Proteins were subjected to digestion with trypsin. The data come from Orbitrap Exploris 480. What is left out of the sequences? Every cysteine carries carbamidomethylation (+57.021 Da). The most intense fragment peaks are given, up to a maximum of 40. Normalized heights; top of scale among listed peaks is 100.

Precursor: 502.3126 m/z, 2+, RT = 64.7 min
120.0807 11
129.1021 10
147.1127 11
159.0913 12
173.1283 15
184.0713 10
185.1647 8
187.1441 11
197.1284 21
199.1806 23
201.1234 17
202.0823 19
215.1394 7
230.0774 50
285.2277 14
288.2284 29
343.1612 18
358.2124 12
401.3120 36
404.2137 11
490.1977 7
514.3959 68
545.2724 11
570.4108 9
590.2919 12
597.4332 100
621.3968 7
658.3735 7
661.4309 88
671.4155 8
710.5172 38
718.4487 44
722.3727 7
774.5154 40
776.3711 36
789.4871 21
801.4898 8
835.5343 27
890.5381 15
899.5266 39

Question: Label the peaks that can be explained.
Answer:
- imm F, 120.0807
- y1-H2O, 129.1021
- y1, 147.1127
- a2, 187.1441
- b2-H2O, 197.1284
- b2, 215.1394
- y5, 621.3968
- y6, 718.4487
- y7, 789.4871
- y8, 890.5381

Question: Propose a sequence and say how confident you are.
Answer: LTAPFLLTK - 99%

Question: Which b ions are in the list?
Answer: b2.